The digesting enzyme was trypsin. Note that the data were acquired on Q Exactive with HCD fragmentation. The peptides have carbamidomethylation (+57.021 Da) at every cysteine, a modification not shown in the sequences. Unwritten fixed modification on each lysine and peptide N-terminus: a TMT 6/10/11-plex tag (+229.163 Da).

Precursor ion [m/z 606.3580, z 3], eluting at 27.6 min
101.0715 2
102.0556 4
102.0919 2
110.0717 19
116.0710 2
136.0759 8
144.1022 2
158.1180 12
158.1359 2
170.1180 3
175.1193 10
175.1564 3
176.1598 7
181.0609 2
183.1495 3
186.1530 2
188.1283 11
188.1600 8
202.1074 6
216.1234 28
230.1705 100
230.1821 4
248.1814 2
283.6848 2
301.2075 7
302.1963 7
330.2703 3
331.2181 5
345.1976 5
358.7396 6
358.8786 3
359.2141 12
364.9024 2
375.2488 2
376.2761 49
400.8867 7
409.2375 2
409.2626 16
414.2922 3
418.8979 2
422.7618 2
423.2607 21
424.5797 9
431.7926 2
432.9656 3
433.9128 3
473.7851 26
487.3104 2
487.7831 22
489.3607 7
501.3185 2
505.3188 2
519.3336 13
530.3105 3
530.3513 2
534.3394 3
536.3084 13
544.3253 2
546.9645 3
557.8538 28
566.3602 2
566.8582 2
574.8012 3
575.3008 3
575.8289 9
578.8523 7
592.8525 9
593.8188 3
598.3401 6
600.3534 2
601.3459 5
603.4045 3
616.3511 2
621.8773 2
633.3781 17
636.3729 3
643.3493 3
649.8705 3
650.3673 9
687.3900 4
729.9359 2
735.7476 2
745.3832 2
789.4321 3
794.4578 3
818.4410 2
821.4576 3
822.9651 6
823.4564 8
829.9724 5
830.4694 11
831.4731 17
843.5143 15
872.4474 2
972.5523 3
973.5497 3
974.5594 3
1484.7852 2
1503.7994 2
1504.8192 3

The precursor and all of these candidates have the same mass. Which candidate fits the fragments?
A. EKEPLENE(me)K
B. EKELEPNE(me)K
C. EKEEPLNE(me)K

Answer C: EKEEPLNE(me)K.

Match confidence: strong
Peak annotations: [(102.0556, "imm. E"), (230.1705, "tag ion"), (331.2181, "a1"), (358.7396, "b2++"), (359.2141, "b1"), (376.2761, "y1"), (423.2607, "b3++"), (487.7831, "b4++"), (501.3185, "y2-H2O"), (519.3336, "y2"), (536.3084, "b5++"), (592.8525, "b6++"), (600.3534, "p-H2O+++"), (616.3511, "y3-NH3"), (633.3781, "y3"), (649.8705, "b7++"), (729.9359, "y8++"), (843.5143, "y5"), (972.5523, "y6"), (973.5497, "y6 isotope"), (974.5594, "b4")]